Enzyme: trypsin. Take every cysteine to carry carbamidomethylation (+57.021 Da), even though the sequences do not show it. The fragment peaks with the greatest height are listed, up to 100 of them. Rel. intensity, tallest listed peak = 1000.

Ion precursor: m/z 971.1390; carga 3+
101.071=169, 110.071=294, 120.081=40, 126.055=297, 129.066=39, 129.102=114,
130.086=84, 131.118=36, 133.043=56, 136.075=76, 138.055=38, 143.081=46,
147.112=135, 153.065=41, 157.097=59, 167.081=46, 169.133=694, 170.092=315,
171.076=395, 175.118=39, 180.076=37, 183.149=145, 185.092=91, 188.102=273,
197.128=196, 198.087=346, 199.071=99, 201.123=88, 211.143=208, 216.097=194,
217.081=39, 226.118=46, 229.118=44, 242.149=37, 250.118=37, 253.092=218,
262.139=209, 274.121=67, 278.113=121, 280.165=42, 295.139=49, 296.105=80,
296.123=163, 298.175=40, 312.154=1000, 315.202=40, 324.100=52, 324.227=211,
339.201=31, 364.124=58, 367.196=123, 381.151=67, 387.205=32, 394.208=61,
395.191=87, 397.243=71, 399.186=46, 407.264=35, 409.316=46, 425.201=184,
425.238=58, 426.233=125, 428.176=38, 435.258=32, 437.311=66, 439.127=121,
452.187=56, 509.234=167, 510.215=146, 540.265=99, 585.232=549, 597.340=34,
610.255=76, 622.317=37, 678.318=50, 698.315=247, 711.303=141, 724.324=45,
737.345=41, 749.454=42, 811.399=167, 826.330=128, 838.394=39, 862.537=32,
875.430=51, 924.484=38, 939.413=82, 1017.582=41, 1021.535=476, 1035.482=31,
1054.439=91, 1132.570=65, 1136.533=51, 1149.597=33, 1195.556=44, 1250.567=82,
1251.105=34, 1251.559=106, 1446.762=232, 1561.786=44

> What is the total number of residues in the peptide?
A total of 26 residues.

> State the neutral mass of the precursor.
2910.395 Da. Working: subtract the proton mass 1.00728 from the m/z, then multiply by 3.

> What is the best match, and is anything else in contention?
1) QSPVDIDTGTAQHDPSLQPLLICYDK	high

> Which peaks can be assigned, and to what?
a1 = 101.071, imm. H = 110.071, y1-H2O = 129.102, y1-NH3 = 130.086, imm. C(cam) = 133.043, imm. Y = 136.075, y1 = 147.112, SP-CO internal = 157.097, SP-H2O internal = 167.081, PV-CO internal = 169.133, PL-CO internal = 183.149, SP internal = 185.092, a2 = 188.102, PV internal = 197.128, b2-H2O = 198.087, b2-NH3 = 199.071, SL internal = 201.123, PL internal = 211.143, b2 = 216.097, DT internal = 217.081, QP internal = 226.118, DI internal = 229.118, LQ internal = 242.149, HD internal = 253.092, y2 = 262.139, IC internal = 274.121, PSL-H2O internal = 280.165, b3-H2O = 295.139, CY-CO internal = 296.105, b3-NH3 = 296.123, PSL internal = 298.175, PVD internal = 312.154, CY internal = 324.100, PLL internal = 324.227, LQP internal = 339.201, QHD internal = 381.151, LIC internal = 387.205, b4-H2O = 394.208, b4-NH3 = 395.191, SPVD internal = 399.186, y3 = 425.201, PVDI internal = 425.238, PSLQ internal = 426.233, PLLI internal = 437.311, CYD internal = 439.127, AQHD internal = 452.187, b5-H2O = 509.234, b5-NH3 = 510.215, PVDID internal = 540.265, y4 = 585.232, PLLIC internal = 597.340, b6-H2O = 622.317, y5 = 698.315, b14-H2O++ = 724.324, b7-H2O = 737.345, y6 = 811.399, b8-H2O = 838.394, y7 = 924.484, y8 = 1021.535, y9-NH3 = 1132.570, y9 = 1149.597, b12-H2O = 1195.556, y12 = 1446.762, y13 = 1561.786

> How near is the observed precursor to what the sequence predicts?
The expected m/z is 971.1429, making the error -4.0 ppm.

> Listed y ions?
y1, y2, y3, y4, y5, y6, y7, y8, y9, y12 and y13.

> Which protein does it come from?
Carbonic anhydrase 2 (Ca2, P27139), residues 28 to 53.

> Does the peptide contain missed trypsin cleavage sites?
Zero missed sites.